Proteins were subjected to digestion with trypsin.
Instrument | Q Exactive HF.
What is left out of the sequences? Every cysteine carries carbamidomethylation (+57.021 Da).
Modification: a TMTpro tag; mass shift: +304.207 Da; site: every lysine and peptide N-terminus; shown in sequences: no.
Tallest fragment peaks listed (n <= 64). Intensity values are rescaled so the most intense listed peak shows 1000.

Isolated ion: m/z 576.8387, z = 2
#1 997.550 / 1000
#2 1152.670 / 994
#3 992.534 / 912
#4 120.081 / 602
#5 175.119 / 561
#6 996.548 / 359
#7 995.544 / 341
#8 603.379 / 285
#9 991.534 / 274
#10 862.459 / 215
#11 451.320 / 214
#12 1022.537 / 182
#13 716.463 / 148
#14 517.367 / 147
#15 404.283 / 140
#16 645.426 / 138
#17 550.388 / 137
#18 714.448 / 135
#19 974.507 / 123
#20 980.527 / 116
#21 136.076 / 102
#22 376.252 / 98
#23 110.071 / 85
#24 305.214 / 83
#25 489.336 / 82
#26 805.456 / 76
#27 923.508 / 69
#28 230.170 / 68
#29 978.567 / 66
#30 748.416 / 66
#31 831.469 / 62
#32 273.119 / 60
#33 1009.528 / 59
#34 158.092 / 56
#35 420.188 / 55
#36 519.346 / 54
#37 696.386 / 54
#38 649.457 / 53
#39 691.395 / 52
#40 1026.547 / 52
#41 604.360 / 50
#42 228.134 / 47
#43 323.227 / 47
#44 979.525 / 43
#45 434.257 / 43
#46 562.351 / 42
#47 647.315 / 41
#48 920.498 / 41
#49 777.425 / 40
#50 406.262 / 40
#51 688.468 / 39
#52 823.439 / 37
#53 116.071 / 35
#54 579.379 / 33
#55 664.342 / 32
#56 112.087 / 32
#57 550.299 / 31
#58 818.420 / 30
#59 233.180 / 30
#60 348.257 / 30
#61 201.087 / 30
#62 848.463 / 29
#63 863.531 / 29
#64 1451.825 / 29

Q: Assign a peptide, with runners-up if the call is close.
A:
1. ALNIFDR - 0.99

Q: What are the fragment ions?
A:
y_1: 175.119
y_4: 550.299
y_5: 664.342
y_6: 777.425
b_1: 376.252
b_2: 489.336
b_3: 603.379
b_4: 716.463
b_5: 863.531
b_6: 978.567
y_1-NH3: 158.092
y_2-NH3: 273.119
y_3-NH3: 420.188
y_5-NH3: 647.315
a_1: 348.257
a_4: 688.468
prec: 1152.670
immonium R-NH3: 112.087
immonium F: 120.081
tag ion: 305.214

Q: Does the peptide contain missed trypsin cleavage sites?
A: Zero missed sites.

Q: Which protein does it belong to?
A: Arginine-hydroxylase NDUFAF5, mitochondrial (Ndufaf5, B2GV71), residues 43 to 49.

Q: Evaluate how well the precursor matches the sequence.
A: Error +0.4 ppm vs. calculated m/z 576.8385.

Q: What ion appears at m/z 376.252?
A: You are looking at b_1 at m/z 376.252, which corresponds to the first residue (A), charge 1+.